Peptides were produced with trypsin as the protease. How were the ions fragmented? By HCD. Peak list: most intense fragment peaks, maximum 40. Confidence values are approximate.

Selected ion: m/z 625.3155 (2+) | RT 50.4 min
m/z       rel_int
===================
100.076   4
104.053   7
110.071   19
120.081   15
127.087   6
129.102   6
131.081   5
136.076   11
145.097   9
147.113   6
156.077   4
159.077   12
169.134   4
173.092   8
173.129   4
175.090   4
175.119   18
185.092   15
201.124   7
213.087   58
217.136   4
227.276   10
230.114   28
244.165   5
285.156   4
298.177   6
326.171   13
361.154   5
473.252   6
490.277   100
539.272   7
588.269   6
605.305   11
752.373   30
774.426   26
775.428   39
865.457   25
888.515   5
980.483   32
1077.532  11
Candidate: ATPDIFDPAFR
Posterior probability: 0.99
PTMs: none
Monoisotopic mass: 1248.6139 Da
Matched intensity: 61%
Backbone bonds with an ion: 7 of 10
Neutral mass: 1248.616 Da
Specificity: one end was not made by the enzyme
Residues the ladder does not order: A1-T2, P8-F10
Matched peaks: 120.08 imm(F) | 145.10 a2 | 173.09 b2 | 175.12 y1 | 185.09 int(PD-28) | 213.09 int(PD) | 326.17 int(PDI) | 473.25 y4-17 | 490.28 y4 | 539.27 y9^2 | 588.27 int(PDIFD) | 605.31 y5 | 752.37 y6 | 865.46 y7 | 980.48 y8 | 1077.53 y9